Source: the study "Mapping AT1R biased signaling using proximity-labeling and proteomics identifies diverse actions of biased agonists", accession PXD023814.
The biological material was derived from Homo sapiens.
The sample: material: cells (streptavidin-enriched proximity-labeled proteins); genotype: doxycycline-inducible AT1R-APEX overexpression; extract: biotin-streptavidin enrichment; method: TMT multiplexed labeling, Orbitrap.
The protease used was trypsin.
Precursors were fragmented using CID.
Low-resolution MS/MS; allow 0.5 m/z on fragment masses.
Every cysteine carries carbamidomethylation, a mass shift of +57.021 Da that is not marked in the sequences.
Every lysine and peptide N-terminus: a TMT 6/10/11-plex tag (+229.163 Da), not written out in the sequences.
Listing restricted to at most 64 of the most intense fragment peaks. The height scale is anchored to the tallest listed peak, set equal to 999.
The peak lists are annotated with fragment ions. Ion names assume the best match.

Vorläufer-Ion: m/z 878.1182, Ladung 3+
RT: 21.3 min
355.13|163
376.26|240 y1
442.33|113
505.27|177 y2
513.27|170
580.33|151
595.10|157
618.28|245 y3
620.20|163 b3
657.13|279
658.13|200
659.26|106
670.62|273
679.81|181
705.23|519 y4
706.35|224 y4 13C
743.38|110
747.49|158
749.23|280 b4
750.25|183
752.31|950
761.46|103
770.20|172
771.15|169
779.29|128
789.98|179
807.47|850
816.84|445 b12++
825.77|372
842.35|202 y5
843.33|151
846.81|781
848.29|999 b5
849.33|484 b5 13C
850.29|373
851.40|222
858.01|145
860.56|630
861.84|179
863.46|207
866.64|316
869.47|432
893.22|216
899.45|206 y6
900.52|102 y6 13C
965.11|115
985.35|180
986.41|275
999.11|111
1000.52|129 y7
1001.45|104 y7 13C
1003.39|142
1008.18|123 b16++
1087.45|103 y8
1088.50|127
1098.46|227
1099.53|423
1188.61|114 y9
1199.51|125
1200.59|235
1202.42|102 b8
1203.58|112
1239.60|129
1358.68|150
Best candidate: CMVEVPQELETSTGHSLEK 99%
Modified residues: only the fixed ones; Monoisotopic mass: 2631.3290 Da; Error: +1.4 ppm; Share of listed intensity explained: 31%; Cleavages seen: 13 of 18; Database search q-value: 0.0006; Protein: Leucine-rich repeat flightless-interacting protein 1 (LRRFIP1, Q32MZ4); Location: 456-474; Protein's organism: Homo sapiens; Neutral mass: 2631.333 Da